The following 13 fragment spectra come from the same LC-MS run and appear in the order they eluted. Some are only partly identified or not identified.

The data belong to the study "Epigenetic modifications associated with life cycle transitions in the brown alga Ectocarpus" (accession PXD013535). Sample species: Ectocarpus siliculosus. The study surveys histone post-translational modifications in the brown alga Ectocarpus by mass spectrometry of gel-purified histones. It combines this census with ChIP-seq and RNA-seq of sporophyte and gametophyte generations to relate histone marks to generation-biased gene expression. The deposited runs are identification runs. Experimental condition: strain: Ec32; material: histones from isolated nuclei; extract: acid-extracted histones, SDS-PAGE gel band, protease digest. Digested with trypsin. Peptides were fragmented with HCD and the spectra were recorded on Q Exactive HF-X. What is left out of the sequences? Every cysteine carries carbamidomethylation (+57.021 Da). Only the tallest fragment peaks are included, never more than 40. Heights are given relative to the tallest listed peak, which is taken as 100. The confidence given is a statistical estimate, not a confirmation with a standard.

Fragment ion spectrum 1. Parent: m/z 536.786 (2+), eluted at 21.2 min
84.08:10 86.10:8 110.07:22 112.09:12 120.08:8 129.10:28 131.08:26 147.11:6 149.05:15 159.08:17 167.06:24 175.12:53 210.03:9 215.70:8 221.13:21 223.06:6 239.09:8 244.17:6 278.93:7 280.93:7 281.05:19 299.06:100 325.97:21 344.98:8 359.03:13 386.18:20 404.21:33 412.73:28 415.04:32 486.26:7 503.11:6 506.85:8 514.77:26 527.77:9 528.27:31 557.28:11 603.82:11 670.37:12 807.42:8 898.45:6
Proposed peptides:
* TFHINRER: confident, 99%
Explained intensity: 41%
Bonds covered: 4 of 7
Measured neutral mass: 1071.557 Da
Peaks accounted for: y1+ at 175.12, y6-NH3++ at 404.21, precursor-NH3++ at 528.27, y6++ at 412.73, imm(H) at 110.07, a2+ at 221.13, b3+ at 386.18, y5-NH3+ at 670.37, imm(R-NH3) at 112.09, y4-NH3+ at 557.28, precursor-H2O++ at 527.77, imm(L/I) at 86.10, imm(F) at 120.08, y6-NH3+ at 807.42, y7++ at 486.26, b7+ at 898.45

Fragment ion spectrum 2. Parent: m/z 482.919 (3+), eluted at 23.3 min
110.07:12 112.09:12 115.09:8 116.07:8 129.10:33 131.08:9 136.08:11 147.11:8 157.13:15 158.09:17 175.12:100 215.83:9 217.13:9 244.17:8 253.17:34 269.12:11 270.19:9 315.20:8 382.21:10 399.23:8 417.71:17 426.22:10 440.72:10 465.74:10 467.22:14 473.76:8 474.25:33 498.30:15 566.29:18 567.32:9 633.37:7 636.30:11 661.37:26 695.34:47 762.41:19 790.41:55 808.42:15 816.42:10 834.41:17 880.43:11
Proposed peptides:
* KTISHPFSTGM[Oxidation]PK: fairly confident, 90%
Explained intensity: 16%
Bonds covered: 4 of 12
Measured neutral mass: 1445.735 Da
Peaks accounted for: y1-H2O+ at 129.10, imm(H) at 110.07, y8+ at 880.43, y6+ at 636.30, y8-CH4SO+ at 816.42, y8++ at 440.72, b5+ at 567.32, y1+ at 147.11, y2+ at 244.17

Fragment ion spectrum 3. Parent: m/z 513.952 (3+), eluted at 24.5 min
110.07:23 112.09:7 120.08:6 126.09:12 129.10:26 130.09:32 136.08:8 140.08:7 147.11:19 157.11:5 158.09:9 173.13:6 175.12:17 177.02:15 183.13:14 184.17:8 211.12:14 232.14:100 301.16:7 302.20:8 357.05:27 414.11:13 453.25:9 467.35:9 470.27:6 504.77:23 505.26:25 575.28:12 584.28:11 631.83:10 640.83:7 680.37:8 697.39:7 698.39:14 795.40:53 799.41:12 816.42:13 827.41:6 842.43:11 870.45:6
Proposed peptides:
* GLRNTYHHTSLIK: fairly confident, 90%
Explained intensity: 27%
Bonds covered: 4 of 12
Measured neutral mass: 1538.834 Da
Peaks accounted for: y1-NH3+ at 130.09, y1-H2O+ at 129.10, imm(H) at 110.07, y1+ at 147.11, b10-H2O++ at 575.28, b10++ at 584.28, b7+ at 842.43, b11-H2O++ at 631.83, imm(Y) at 136.08, imm(R-NH3) at 112.09, b11++ at 640.83

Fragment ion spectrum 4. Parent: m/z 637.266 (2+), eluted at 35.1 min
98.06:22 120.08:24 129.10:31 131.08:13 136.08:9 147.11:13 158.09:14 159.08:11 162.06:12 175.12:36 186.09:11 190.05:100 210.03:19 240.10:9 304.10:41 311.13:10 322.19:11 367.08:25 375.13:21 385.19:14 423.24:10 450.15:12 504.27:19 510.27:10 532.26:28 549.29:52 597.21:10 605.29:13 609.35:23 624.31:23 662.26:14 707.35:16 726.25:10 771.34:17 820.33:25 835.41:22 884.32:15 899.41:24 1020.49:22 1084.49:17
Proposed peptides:
* [Acetyl]-M[Oxidation]NAQM[Oxidation]NSTFR: confident, 99%
Explained intensity: 54%
Bonds covered: 9 of 9
Measured neutral mass: 1272.517 Da
Peaks accounted for: b1+ at 190.05, b2+ at 304.10, y1+ at 175.12, imm(F) at 120.08, y7+ at 899.41, y5+ at 624.31, y9-CH4SO+ at 1020.49, y7-CH4SO+ at 835.41, b3+ at 375.13, y6+ at 771.34, y9+ at 1084.49, y6-CH4SO+ at 707.35, y1-NH3+ at 158.09, a1+ at 162.06, internal NA at 186.09, y2+ at 322.19, b3-CH4SO+ at 311.13, y3+ at 423.24, y4+ at 510.27, b2-CH4SO+ at 240.10

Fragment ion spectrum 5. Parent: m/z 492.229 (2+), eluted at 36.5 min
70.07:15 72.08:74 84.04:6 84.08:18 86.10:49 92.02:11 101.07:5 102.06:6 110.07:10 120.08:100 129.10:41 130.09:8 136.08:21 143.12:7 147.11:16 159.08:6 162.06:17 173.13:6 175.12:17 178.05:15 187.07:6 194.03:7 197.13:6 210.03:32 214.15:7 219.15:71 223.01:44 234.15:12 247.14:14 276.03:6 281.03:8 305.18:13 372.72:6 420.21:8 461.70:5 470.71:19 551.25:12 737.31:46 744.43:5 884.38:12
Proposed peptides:
* VFGEMDASK: confident, 99%
Explained intensity: 60%
Bonds covered: 7 of 8
Measured neutral mass: 982.443 Da
Peaks accounted for: imm(F) at 120.08, imm(V) at 72.08, a2+ at 219.15, y7+ at 737.31, y1-H2O+ at 129.10, imm(K-NH3) at 84.08, y1+ at 147.11, b2+ at 247.14, y3+ at 305.18, y8+ at 884.38, y5+ at 551.25, y2+ at 234.15, y4+ at 420.21, y1-NH3+ at 130.09, imm(E-H2O) at 84.04, imm(E) at 102.06, internal AS at 159.08, internal GE at 187.07

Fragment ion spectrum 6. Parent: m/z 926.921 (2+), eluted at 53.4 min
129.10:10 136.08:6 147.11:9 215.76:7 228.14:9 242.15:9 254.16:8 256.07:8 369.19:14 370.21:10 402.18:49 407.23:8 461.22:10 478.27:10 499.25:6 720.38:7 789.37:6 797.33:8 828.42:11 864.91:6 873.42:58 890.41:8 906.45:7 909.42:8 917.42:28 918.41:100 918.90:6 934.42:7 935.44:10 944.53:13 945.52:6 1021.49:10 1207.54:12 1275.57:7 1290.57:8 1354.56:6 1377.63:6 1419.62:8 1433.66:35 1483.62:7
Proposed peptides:
* AAVQEM[Oxidation]GEDADELAM[Oxidation]LK: confident, 99%
Explained intensity: 39%
Bonds covered: 10 of 16
Measured neutral mass: 1851.827 Da
Peaks accounted for: precursor-NH3++ at 918.41, y11+ at 1207.54, y4+ at 478.27, b4+ at 370.21, y9+ at 1021.49, y1-H2O+ at 129.10, y1+ at 147.11, b3+ at 242.15, y3+ at 407.23, y13-CH4SO+ at 1419.62, y14-H2O++ at 797.33, y13+ at 1483.62, y6+ at 720.38, y8+ at 906.45, b5+ at 499.25

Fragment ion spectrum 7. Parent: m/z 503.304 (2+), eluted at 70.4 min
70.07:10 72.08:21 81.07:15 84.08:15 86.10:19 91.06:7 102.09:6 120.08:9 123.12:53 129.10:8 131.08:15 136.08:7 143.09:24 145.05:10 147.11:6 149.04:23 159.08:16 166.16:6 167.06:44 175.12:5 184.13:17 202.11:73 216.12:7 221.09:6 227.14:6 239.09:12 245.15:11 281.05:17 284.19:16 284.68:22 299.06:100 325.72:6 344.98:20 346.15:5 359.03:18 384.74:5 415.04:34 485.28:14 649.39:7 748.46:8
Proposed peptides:
* SAVVEFLLK: fairly confident, 90%
Explained intensity: 17%
Bonds covered: 4 of 8
Measured neutral mass: 1004.593 Da
Peaks accounted for: imm(V) at 72.08, imm(L/I) at 86.10, b2+ at 159.08, a2+ at 131.08, imm(K-NH3) at 84.08, imm(F) at 120.08, y6+ at 748.46, y1-H2O+ at 129.10, y5+ at 649.39, y1+ at 147.11

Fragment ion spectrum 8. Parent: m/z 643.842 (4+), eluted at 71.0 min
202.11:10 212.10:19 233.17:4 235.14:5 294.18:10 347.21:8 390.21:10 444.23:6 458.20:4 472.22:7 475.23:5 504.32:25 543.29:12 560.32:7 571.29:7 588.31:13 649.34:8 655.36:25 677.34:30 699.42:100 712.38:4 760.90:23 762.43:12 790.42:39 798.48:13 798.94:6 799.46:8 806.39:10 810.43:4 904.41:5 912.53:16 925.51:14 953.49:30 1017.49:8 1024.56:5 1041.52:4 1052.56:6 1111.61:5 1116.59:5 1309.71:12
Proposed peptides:
* FRGTGSAIYVPNPTWGNHIPIFK: fairly confident, 90%
Explained intensity: 44%
Bonds covered: 9 of 22
Measured neutral mass: 2571.339 Da
Peaks accounted for: b8+ at 790.42, b9+ at 953.49, b7+ at 677.34, y11++ at 655.36, y4+ at 504.32, y13++ at 760.90, a8+ at 762.43, y11+ at 1309.71, y2+ at 294.18, a7+ at 649.34, b10+ at 1052.56, a10+ at 1024.56, y9+ at 1111.61, y12++ at 712.38, y14++ at 810.43
Likely co-fragmented peptide: LGGFNVPLVGTGR (2+, m/z 643.86): y4+ at 390.21, b6+ at 588.31, y7+ at 699.42, y9+ at 912.53

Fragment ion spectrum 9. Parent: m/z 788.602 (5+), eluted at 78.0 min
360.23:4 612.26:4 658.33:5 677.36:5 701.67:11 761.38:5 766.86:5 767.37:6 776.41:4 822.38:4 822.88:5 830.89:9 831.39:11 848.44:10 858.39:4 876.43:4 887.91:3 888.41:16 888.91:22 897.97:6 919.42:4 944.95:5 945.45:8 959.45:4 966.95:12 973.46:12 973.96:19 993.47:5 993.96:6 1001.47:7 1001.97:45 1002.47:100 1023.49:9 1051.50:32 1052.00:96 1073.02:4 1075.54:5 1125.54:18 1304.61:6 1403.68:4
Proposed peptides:
* FYKDWKEMVHDPEVGAIVVGSPTPFHAEQIIEAAK: tentative, 60%
Measured neutral mass: 3937.974 Da
Peaks accounted for: b16++ at 966.95, y16++ at 848.44, b17++ at 1023.49, y17++ at 897.97, y12++ at 677.36, y14++ at 776.41, b18++ at 1073.02

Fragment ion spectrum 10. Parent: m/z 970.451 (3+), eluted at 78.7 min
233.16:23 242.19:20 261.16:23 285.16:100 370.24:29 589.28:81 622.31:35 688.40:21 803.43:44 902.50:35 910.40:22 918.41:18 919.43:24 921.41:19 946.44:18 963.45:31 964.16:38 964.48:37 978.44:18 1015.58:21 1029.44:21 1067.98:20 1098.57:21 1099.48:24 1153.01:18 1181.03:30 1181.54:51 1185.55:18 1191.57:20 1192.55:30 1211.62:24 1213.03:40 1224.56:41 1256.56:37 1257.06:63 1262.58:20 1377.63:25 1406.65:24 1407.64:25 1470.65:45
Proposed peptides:
* LGNLSGGIQDIM[Oxidation]SHPM[Oxidation]FNEVDFNWR: fairly confident, 90%
Explained intensity: 33%
Bonds covered: 6 of 24
Measured neutral mass: 2908.331 Da
Peaks accounted for: b3+ at 285.16, y21++ 13C at 1257.06, y11+ at 1470.65, y21-CH4SO++ at 1224.56, y20++ at 1213.03, y21++ at 1256.56, y4+ at 622.31, y11-CH4SO+ at 1406.65, y17++ at 1099.48

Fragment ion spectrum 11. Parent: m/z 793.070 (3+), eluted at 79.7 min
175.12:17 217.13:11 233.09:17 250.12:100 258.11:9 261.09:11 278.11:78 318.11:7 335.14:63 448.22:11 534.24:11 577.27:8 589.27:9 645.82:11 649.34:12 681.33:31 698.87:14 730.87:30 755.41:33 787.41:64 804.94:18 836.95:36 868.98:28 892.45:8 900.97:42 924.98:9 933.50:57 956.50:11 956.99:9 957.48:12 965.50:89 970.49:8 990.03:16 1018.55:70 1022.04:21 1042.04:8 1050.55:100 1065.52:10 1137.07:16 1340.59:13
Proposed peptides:
* NYGIEQVLVALRNEM[Oxidation]ASPSNR: confident, 99%
Explained intensity: 91%
Bonds covered: 11 of 20
Measured neutral mass: 2376.188 Da
Peaks accounted for: y19++ at 1050.55, a2+ at 250.12, y17++ at 965.50, b2+ at 278.11, y19-CH4SO++ at 1018.55, y14++ at 787.41, b3+ at 335.14, y17-CH4SO++ at 933.50, y16++ at 900.97, y15++ at 836.95, y14-CH4SO++ at 755.41, y12++ at 681.33, y13++ at 730.87, y16-CH4SO++ at 868.98, y18++ at 1022.04, y15-CH4SO++ at 804.94, y1+ at 175.12, y18-CH4SO++ at 990.03, y13-CH4SO++ at 698.87, y12-CH4SO++ at 649.34, y17-H2O++ at 956.50, y11++ at 645.82, b4+ at 448.22, b2-NH3+ at 261.09, y10++ at 589.27, internal EQ at 258.11, y17-NH3++ at 956.99, y19-NH3++ at 1042.04, b5+ at 577.27, y16-NH3++ at 892.45, b3-NH3+ at 318.11

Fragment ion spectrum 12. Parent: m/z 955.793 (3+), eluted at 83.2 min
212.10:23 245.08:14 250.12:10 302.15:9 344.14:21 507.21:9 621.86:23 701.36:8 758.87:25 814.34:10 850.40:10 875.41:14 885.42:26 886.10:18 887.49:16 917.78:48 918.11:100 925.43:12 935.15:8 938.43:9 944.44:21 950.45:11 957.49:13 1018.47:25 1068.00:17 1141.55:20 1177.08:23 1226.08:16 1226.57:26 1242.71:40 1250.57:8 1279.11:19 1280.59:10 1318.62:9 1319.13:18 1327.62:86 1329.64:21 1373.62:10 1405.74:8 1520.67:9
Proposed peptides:
* NPPGFAFVWFADDRDAGDAVREIDGK: fairly confident, 90%
Explained intensity: 60%
Bonds covered: 12 of 25
Measured neutral mass: 2864.357 Da
Peaks accounted for: y25+++ 13C at 918.11, y24++ at 1327.62, y25+++ at 917.78, y24+++ at 885.42, y14++ at 758.87, y18++ at 1018.47, y21++ at 1177.08, b2+ at 212.10, y20++ at 1141.55, y23++ at 1279.11, y24-NH3++ at 1319.13, y19++ at 1068.00, y8+ at 887.49, y17++ at 925.43, y24-H2O++ at 1318.62, internal PGF at 302.15, y22++ at 1250.57, y13++ at 701.36

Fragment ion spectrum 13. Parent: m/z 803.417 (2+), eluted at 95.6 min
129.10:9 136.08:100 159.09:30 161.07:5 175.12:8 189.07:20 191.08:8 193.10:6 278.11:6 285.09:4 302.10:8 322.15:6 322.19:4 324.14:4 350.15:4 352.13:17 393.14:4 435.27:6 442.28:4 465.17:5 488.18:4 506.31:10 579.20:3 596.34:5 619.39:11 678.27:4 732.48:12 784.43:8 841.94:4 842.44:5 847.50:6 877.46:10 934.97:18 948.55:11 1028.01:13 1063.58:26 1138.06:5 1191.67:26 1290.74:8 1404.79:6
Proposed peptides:
* EIDPFSAFSGIPGIR: tentative, 60%
Measured neutral mass: 1604.819 Da
Peaks accounted for: y1+ at 175.12, y4+ at 442.28
Likely co-fragmented peptide: MGYWDADYNVKDTDILALFR (3+, m/z 802.72): b2+ at 189.07, y2+ at 322.19, b3+ at 352.13, y3+ at 435.27, y4+ at 506.31, y5+ at 619.39, y6+ at 732.48, y7+ at 847.50, y8+ at 948.55, y9+ at 1063.58, y10+ at 1191.67, y11+ at 1290.74, y12+ at 1404.79